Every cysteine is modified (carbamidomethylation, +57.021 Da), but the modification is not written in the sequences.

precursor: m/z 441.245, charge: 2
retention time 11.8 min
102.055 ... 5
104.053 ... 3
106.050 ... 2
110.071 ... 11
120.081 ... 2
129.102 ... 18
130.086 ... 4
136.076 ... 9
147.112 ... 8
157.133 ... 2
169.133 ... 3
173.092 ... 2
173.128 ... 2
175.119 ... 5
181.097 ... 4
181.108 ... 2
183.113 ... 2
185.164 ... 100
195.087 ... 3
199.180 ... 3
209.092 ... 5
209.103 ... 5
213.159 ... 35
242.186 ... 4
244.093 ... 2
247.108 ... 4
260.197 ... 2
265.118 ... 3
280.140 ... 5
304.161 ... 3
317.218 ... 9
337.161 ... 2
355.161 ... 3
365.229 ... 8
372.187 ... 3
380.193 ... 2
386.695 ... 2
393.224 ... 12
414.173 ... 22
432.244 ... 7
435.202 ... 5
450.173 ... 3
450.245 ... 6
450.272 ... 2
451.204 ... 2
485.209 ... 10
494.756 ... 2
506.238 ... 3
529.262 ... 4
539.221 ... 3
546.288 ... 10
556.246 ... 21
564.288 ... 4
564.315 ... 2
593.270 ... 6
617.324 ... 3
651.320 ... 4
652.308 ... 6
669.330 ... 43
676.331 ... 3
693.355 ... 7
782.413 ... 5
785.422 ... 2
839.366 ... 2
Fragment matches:
mz,ion
106.050,y1
110.071,H immonium
181.108,internal AH-28
185.164,a2
195.087,internal HG
209.103,internal AH
213.159,b2
280.140,internal AAH
337.161,internal AAHG
393.224,internal IAAH
414.173,y4
432.244,precursor-18^2+
485.209,y5
539.221,y6-17
556.246,y6
651.320,y7-18
652.308,y7-17
669.330,y7
782.413,y8
Candidate sequences:
1. VIIAAHGNS (99%)
Mods: none
Chemical formula: C38H64N12O12
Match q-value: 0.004
Protein: 2,3-bisphosphoglycerate-dependent phosphoglycerate mutase (gpmA, P62709)
Position in protein: 179-187
Taxon: Escherichia coli
Order not fixed by the main ion series: H6-N8

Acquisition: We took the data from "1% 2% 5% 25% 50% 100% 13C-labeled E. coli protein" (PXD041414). Taxon: Escherichia coli. Recorded for this sample: material: cells; medium: M9 minimal medium with glucose; extract: TCA-acetone protein extract, FASP tryptic digest; treatment: 13C-glucose labelling; dose: 5% 13C atom abundance. Proteolytic enzyme: trypsin. Mass spectrometer Orbitrap Fusion, fragmentation HCD.